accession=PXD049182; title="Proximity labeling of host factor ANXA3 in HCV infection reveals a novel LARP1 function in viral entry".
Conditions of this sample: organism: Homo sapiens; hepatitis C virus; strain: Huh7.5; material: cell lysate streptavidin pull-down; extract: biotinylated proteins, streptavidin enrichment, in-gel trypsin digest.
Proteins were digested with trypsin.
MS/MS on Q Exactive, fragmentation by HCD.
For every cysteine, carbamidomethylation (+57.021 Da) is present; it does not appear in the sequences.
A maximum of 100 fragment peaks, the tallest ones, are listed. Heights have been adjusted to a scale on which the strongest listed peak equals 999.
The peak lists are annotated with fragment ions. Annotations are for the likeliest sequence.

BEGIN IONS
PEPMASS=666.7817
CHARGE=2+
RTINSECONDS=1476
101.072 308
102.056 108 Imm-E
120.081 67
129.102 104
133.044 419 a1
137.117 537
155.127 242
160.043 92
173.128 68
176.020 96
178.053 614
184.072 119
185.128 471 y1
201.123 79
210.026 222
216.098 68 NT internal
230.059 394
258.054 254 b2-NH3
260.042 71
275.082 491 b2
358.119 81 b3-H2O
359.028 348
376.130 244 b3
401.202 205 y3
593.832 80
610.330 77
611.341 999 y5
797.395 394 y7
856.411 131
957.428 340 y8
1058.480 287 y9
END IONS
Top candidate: CNTCGEPITDR(+10), 0.99
Mods: a heavy SILAC label on R11
Elemental formula: C44[13C]6H83N13[15N]4O21S2
Theoretical neutral mass: 1331.5474 Da
Precursor error: +1.1 ppm
Bond coverage: 6 of 10
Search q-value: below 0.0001
From protein: Zyxin (ZYX, Q15942)
Position in protein: 444-454
Precursor neutral mass: 1331.549 Da